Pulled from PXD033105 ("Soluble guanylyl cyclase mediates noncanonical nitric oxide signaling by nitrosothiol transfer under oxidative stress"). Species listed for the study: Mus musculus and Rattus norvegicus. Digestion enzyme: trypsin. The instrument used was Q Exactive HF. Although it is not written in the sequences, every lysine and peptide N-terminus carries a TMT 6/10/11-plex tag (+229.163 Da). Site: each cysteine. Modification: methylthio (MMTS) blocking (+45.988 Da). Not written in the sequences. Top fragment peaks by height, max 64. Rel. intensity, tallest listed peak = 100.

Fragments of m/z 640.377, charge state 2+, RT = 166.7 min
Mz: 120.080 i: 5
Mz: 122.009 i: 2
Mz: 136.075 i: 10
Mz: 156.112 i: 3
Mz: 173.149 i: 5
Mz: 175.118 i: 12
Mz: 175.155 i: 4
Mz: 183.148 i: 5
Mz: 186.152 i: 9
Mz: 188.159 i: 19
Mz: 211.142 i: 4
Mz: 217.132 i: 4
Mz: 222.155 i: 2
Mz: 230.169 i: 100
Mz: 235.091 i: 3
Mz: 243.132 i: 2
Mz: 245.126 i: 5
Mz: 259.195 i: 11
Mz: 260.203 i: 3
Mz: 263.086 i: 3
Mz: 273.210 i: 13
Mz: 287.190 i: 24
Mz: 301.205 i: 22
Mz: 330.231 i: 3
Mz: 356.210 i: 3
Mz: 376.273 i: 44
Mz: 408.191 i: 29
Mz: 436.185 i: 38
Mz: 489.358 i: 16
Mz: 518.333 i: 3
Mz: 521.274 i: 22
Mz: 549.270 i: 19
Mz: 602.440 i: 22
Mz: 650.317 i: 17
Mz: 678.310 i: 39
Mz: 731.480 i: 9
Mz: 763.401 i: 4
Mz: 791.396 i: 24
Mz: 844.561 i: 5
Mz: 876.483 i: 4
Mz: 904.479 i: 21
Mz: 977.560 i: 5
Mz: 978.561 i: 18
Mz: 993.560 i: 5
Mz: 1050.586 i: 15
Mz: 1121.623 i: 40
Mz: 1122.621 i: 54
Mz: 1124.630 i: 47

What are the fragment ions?
- 376.273: y1
- 489.358: y2
- 602.440: y3
- 731.480: y4
- 844.561: y5
- 993.560: y6
- 287.190: b1
- 436.185: b2
- 549.270: b3
- 678.310: b4
- 791.396: b5
- 904.479: b6
- 259.195: a1
- 408.191: a2
- 521.274: a3
- 650.317: a4
- 763.401: a5
- 876.483: a6
- 235.091: int CL-CO
- 243.132: int LE
- 263.086: int CL
- 230.169: cleaved tag

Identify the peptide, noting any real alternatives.
GCLELIK
How sure: secure

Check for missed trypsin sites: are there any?
It has none.